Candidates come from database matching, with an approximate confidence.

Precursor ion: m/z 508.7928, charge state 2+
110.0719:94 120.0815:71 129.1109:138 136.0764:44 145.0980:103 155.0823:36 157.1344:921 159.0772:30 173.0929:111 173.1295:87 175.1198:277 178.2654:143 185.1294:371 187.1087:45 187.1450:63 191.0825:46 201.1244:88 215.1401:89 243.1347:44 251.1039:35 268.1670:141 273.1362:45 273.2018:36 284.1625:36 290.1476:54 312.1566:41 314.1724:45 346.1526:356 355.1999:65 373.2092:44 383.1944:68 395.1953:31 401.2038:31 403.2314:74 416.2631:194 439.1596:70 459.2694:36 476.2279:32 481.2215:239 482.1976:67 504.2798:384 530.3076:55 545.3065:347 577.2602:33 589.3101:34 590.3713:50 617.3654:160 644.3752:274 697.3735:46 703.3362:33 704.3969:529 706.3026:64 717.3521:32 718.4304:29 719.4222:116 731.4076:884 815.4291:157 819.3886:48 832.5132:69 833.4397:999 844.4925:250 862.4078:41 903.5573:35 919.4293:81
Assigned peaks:
ion	m/z
y1	175.1198
y4	416.2631
y5	545.3065
y6	644.3752
y7	731.4076
y8	844.4925
b2	173.0929
b4	373.2092
b2-H2O	155.0823
b3-H2O	268.1670
b4-H2O	355.1999
a2	145.0980
Match: ATISVEGALR (confident, 99%)
PTMs: none
Formula: C43H77N13O15
Monoisotopic mass: 1015.5662 Da
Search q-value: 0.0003
Precursor neutral mass: 1015.571 Da
Order taken from the database: A1-T2, G7-L9

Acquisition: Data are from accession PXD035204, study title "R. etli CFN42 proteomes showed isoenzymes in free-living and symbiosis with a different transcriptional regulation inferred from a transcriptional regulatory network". This one is from Rhizobium etli CFN 42. Sample conditions: strain: CFN42; material: bacteroids from root nodules; setting: symbiosis with Phaseolus vulgaris; time: 18 days post-inoculation. Cleavage enzyme: trypsin. Instrument: LTQ, HCD.